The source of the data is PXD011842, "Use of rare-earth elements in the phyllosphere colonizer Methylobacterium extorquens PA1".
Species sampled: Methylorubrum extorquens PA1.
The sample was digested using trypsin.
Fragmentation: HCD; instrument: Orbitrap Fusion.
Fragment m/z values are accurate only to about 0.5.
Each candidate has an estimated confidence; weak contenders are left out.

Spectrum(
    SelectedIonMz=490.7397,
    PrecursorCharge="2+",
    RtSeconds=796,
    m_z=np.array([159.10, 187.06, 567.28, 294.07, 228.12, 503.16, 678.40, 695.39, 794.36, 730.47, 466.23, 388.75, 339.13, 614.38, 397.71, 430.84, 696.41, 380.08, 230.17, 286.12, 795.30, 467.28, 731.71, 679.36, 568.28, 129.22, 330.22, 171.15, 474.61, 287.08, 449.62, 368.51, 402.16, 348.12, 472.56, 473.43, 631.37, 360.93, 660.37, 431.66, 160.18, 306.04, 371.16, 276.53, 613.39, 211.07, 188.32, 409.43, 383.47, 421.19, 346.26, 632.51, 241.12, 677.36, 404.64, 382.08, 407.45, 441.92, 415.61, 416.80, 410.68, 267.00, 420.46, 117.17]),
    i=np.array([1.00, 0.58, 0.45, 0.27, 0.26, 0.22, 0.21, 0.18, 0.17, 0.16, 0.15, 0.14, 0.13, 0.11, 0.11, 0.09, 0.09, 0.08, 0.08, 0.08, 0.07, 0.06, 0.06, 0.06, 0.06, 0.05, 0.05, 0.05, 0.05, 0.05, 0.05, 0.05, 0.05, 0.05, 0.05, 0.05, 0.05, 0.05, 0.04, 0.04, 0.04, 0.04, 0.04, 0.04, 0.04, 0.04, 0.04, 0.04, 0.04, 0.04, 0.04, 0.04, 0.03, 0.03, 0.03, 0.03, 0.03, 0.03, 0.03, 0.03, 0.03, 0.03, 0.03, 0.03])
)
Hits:
* SVVQTGDM(+15.99)K [high, 99%]
Modified residues: oxidation on M8; Calculated mass: 979.4644 Da; Precursor error: +0.4 ppm; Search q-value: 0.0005; From protein: DUF305 domain-containing protein (BK022_13360, A0A1S1P4R1); Taxon: Methylorubrum extorquens
Peaks accounted for: 159.10 a2; 187.06 b2; 286.12 b3; 294.07 y2; 339.13 y6-H2O++; 388.75 y7-H2O++; 397.71 y7++; 466.23 y4; 467.28 y4 isotope; 567.28 y5; 568.28 y5 isotope; 677.36 y6-H2O; 695.39 y6; 696.41 y6 isotope; 794.36 y7; 795.30 y7 isotope